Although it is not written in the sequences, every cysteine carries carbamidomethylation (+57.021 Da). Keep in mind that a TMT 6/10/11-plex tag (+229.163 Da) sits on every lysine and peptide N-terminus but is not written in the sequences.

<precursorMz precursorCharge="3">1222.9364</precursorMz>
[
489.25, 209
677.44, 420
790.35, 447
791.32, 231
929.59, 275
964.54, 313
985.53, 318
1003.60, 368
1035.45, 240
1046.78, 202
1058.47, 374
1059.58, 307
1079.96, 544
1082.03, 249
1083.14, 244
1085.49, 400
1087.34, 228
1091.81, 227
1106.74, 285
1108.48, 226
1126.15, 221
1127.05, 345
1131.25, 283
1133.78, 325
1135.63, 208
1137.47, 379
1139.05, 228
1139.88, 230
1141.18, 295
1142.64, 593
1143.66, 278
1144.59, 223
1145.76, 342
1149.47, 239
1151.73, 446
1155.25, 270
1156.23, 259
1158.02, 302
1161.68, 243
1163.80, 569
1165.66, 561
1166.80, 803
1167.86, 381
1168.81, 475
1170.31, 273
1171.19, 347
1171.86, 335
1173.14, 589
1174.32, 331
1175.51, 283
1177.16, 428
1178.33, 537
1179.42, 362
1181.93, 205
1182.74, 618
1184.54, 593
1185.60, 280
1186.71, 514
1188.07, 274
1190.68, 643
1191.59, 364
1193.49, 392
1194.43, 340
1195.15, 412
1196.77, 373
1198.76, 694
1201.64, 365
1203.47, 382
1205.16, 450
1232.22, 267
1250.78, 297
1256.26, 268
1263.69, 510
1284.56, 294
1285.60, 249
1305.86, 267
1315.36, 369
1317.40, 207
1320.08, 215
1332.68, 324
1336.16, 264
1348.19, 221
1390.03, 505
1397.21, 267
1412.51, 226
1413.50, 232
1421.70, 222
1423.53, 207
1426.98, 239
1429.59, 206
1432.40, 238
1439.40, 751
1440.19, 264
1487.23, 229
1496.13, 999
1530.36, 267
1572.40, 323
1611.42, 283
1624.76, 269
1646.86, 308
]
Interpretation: FNHSVEDLLQEGEEADDDDIYNVLSTLK
Reliability: almost certain
Molecular formula: C154[13C]8H250N36[15N]2O58; Error: -3.2 ppm; Intensity explained: 25%; Bonds covered: 13 of 27; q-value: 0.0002; Precursor neutral mass: 3665.787 Da; Order not shown by the fragments: F1-D7, Q10-G12, E13-A15, D19-I20, S25-T26, L27-K28
Fragment matches: 489.25 is y(2), 677.44 is y(4), 790.35 is y(5), 791.32 is y(5) isotope, 964.54 is b(15)++, 1003.60 is y(7), 1035.45 is y(16)++, 1058.47 is b(7), 1059.58 is b(7) isotope, 1079.96 is b(17)++, 1137.47 is b(18)++, 1166.80 is y(8), 1167.86 is y(8) isotope, 1284.56 is b(9), 1285.60 is b(9) isotope, 1332.68 is b(21)++, 1390.03 is b(22)++, 1439.40 is b(23)++, 1496.13 is b(24)++, 1530.36 is b(25)-H2O++, 1624.76 is y(12)

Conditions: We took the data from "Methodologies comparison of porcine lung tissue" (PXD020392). Source species: Sus scrofa domesticus. Experimental condition: material: lung tissue; tmt mix: control and hydrogen sulfide inhalation lung samples; fraction: fraction 4. Proteolysis was carried out with trypsin. The peptide ions were fragmented by CID; the mass spectrometer was Orbitrap Fusion Lumos. Fragment tolerance: 0.5 m/z.